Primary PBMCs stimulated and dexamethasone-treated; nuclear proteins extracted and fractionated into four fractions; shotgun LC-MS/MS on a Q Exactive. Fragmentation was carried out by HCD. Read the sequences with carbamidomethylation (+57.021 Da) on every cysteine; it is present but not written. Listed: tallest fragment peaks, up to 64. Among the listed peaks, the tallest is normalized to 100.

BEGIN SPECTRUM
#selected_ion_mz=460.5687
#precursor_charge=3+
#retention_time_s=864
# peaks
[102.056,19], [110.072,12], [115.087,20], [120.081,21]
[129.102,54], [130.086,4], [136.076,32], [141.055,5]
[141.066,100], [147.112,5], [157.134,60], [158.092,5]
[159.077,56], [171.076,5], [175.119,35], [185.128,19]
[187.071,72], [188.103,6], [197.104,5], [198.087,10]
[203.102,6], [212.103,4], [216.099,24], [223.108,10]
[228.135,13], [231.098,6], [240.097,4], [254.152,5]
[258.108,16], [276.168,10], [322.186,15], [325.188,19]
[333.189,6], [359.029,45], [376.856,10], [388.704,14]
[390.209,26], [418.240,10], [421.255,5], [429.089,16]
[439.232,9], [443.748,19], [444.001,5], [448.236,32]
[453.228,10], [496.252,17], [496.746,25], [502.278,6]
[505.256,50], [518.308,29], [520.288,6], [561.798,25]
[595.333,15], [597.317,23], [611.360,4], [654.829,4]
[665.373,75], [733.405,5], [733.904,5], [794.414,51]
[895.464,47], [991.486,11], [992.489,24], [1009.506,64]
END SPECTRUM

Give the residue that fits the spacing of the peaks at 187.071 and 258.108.
Spacing 71.037 -> alanine (A), residue mass 71.037.

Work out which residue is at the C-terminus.
It is arginine (R).

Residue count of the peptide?
The peptide has 12 residues.

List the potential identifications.
ADAINTEFKNTR, 0.99

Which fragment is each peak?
{"immonium E": 102.056, "immonium F": 120.081, "int. AI-CO": 157.134, "y1-NH3": 158.092, "a2": 159.077, "y1": 175.119, "int. AI": 185.128, "b2": 187.071, "int. NT-CO": 188.103, "int. NT-H2O": 198.087, "int. TE-CO": 203.102, "int. NT": 216.099, "int. IN": 228.135, "int. TE": 231.098, "b3-H2O": 240.097, "b3": 258.108, "y2": 276.168, "y5²⁺": 333.189, "y6-H2O²⁺": 388.704, "y3": 390.209, "y7-H2O²⁺": 439.232, "y7²⁺": 448.236, "y8-H2O²⁺": 496.252, "y8-NH3²⁺": 496.746, "y8²⁺": 505.256, "y4": 518.308, "y9²⁺": 561.798, "y10²⁺": 597.317, "y11²⁺": 654.829, "y5": 665.373, "y6": 794.414, "y7": 895.464, "y8-H2O": 991.486, "y8-NH3": 992.489, "y8": 1009.506}

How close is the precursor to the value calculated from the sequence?
The m/z should be 460.5686 in theory, so the error is +0.1 ppm.

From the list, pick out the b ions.
b2 and b3.

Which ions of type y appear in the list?
y1, y2, y3, y4, y5, y6, y7, y8, y9, y10 and y11.

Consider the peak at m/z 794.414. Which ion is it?
Assignment for m/z 794.414: y6, i.e. the last 6 residues (EFKNTR), charge 1+.